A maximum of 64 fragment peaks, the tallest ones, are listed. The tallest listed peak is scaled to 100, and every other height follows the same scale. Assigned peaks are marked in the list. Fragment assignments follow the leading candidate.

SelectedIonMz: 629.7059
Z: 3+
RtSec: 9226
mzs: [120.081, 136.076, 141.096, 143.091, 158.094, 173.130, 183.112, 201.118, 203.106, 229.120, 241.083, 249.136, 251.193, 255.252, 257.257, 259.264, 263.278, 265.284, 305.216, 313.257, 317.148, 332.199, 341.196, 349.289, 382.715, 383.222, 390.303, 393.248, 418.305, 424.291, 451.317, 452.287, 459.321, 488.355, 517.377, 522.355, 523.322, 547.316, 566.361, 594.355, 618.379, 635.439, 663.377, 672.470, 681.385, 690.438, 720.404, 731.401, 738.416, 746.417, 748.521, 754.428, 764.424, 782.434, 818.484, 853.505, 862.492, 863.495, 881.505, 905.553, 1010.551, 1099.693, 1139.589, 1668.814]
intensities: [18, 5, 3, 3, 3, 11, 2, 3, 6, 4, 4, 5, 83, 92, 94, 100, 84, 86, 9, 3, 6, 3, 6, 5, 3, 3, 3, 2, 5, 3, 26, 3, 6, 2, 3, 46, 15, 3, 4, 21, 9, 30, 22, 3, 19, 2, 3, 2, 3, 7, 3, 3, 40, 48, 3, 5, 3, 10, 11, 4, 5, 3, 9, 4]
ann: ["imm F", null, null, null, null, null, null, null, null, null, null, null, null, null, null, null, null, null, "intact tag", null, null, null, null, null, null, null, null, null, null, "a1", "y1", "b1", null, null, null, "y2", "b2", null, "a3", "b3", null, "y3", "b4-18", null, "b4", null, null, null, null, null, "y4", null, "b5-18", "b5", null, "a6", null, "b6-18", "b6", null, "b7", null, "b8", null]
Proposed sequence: (+304.21)-FAASTVEEILAK(+304.21), 99%
Modified residues: a TMTpro tag on the N-terminus and a TMTpro tag on K12 | Molecular formula: C74[13C]14H145N15[15N]4O25 | Calculated monoisotopic mass: 1886.1010 Da | Bonds covered: 11 of 11 | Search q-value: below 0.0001 | Neutral mass: 1886.096 Da | Order taken from the database: none

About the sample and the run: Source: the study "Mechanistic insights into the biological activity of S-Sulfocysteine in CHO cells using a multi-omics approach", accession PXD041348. Taxonomy: Cricetulus griseus. The sample: run type: fraction series; strain: CHO-K1 GS; material: cells; extract: tryptic peptides, high pH reversed-phase fraction; fraction: fraction 3. Protein digestion was performed with trypsin. Spectra were acquired on timsTOF Pro.